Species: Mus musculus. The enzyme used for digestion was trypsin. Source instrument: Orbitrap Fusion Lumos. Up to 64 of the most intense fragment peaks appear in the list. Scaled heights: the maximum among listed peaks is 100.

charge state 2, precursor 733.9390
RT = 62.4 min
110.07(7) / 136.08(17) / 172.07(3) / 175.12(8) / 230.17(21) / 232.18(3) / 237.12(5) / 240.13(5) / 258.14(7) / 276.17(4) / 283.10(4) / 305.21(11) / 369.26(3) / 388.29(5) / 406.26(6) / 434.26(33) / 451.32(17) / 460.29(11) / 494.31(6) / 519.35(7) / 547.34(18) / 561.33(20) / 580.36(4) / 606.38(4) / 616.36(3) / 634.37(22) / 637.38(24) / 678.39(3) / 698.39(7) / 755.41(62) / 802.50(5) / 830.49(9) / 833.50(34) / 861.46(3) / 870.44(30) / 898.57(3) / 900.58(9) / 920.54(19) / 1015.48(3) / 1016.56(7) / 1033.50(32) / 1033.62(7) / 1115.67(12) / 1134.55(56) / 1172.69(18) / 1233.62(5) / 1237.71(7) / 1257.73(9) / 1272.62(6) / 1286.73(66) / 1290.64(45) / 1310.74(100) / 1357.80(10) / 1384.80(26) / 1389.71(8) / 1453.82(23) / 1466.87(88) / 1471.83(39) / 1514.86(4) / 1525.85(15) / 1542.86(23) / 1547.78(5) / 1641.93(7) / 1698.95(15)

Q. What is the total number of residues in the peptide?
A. A total of 8 residues.

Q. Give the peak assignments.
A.
tag ion	305.21
a1	406.26
b1	434.26
y1	451.32
a2	519.35
b2	547.34
y2	580.36
a3	606.38
b3-H2O	616.36
b3	634.37
y3	637.38
a5	802.50
b5	830.49
y5	833.50
y6	920.54
b7	1016.56
y7	1033.62
parent	1466.87

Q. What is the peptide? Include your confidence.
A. [TMTpro]-EISPVGEK[TMTpro]
ID confidence: near certain, 99%

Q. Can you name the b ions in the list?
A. b1, b2, b3, b5 and b7.

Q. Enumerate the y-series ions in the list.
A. y1, y2, y3, y5, y6 and y7.